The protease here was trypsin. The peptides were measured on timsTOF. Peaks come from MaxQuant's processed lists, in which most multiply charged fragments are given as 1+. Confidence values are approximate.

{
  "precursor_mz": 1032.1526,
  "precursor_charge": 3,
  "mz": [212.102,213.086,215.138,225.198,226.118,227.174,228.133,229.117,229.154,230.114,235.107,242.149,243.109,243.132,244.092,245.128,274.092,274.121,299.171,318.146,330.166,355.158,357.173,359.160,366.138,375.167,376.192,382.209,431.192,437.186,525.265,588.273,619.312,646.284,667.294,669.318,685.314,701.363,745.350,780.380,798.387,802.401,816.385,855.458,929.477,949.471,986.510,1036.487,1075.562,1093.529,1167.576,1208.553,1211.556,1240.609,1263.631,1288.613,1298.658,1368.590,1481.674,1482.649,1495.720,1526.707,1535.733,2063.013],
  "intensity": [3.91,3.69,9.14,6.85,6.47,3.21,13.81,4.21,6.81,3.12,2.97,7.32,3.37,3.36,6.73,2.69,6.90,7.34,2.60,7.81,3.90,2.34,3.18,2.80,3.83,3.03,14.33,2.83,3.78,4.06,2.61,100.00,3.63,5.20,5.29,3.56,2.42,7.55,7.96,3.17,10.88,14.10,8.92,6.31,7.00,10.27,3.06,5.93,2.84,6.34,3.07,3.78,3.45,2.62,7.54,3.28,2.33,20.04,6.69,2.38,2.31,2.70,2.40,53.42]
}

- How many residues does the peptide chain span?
  27 residues.

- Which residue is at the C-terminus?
  R, that is, arginine.

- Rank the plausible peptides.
  LC[+57.0215]YFTLPFGESQVAIC[+57.0215]DGSFTIPDNSR (prob. 99%)

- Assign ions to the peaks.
  - 213.086: PD internal
- 215.138: TL internal
- 228.133: QV internal
- 235.107: SF internal
- 245.128: y2-NH3
- 274.121: b2
- 299.171: QVA internal
- 376.192: y3
- 431.192: PFGE internal
- 437.186: b3
- 588.273: y5
- 646.284: PFGESQ internal
- 667.294: b5-H2O
- 685.314: b5
- 701.363: y6
- 780.380: b6-H2O
- 798.387: b6
- 802.401: y7
- 949.471: y8
- 1036.487: y9
- 1093.529: y10
- 1208.553: y11
- 1368.590: y12
- 1481.674: y13
- 1482.649: y26-NH3²⁺

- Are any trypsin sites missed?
  No missed cleavages.

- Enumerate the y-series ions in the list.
  y3, y5, y6, y7, y8, y9, y10, y11, y12 and y13.

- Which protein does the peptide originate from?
  AP2-associated protein kinase 1 (Aak1, Q3UHJ0), residues 255 to 281.

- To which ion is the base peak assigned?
  m/z 588.273 = y5; the last 5 residues (PDNSR), charge 1+.